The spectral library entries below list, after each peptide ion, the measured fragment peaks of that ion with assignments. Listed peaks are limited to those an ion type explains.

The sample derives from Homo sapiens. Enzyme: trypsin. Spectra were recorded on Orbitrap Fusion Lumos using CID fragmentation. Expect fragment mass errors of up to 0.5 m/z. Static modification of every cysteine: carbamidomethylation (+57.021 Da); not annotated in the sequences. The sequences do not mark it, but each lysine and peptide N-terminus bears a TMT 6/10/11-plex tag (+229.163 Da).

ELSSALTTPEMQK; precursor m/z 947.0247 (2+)
331.3[4%] [a1] 359.3[12%] [b1] 376.3[11%] [y1] 444.4[3%] [a2] 472.4[13%] [b2] 504.4[6%] [y2] 541.3[3%] [b3-18] 559.4[10%] [b3]
628.4[7%] [b4-18] 635.4[18%] [y3] 646.5[13%] [b4] 699.5[8%] [b5-18] 717.6[35%] [b5] 764.5[4%] [y4] 802.6[4%] [a6] 830.6[45%] [b6]
831.4[4%] [b6 M+1] 861.6[100%] [y5] 862.6[4%] [y5 M+1] 913.6[10%] [b7-18] 931.6[24%] [b7] 932.6[3%] [b7 M+1] 938.2[14%] [precursor-18^2] 962.7[27%] [y6]
1004.7[4%] [a8] 1014.7[31%] [b8-18] 1032.7[21%] [b8] 1033.5[2%] [b8 M+1] 1045.7[3%] [y7-18] 1063.7[47%] [y7] 1064.6[3%] [y7 M+1] 1176.8[29%] [y8]
1177.7[4%] [y8 M+1] 1247.8[15%] [y9] 1258.8[11%] [b10] 1334.8[18%] [y10] 1389.8[5%] [b11] 1421.8[24%] [y11] 1517.9[9%] [b12] 1534.9[14%] [y12]
1535.9[5%] [y12 M+1]
Confidence: 0.99

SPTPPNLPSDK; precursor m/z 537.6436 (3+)
246.2[5%] [y2^2] 338.3[61%] [y4^2] 376.4[14%] [y1] 394.9[10%] [y5^2] 412.3[8%] [b6^2] 468.9[100%] [b7^2] 491.4[5%] [y2] 515.4[12%] [b3]
517.3[14%] [b8^2] 531.7[70%] [precursor-18^3] 548.9[11%] [y8^2] 578.5[7%] [y3] 618.8[12%] [b10^2] 657.5[6%] [y4-18] 675.5[64%] [y4] 676.5[6%] [y4 M+1]
823.6[12%] [b6] 936.6[26%] [b7] 937.5[4%] [b7 M+1]
Confidence: 0.99

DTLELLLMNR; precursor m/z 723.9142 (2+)
272.1[6%] [y2-17] 345.3[27%] [b1] 403.2[9%] [y3-17] 418.3[7%] [a2] 420.2[11%] [y3] 446.3[16%] [b2] 516.3[7%] [y4-17] 531.5[6%] [a3]
533.3[16%] [y4] 559.4[20%] [b3] 646.4[16%] [y5] 660.4[7%] [a4] 688.4[64%] [b4] 715.3[100%] [precursor-18^2] 759.5[51%] [y6] 801.6[64%] [b5]
870.6[5%] [y7-18] 888.5[28%] [y7] 914.7[73%] [b6] 1001.7[23%] [y8] 1027.8[62%] [b7] 1102.7[50%] [y9] 1103.8[5%] [y9 M+1] 1158.7[17%] [b8]
1272.9[22%] [b9]
Confidence: 0.99

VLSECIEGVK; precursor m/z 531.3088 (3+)
331.3[6%] [y4^2] 376.4[78%] [y1] 377.3[5%] [y1 M+1] 409.8[6%] [b5^2] 442.3[3%] [b2] 466.4[21%] [b6^2] 475.4[12%] [y2] 525.4[18%] [precursor-18^3]
550.4[2%] [b8-18^2] 559.4[39%] [b8^2] 599.9[3%] [b9-18^2] 608.9[100%] [b9^2] 658.4[4%] [b4] 659.6[2%] [b4 M+1] 661.5[13%] [y4] 774.5[4%] [y5]
818.5[18%] [b5] 819.5[8%] [b5 M+1] 931.6[8%] [b6] 1117.6[7%] [b8] 1118.7[1%] [b8 M+1]
Confidence: 0.99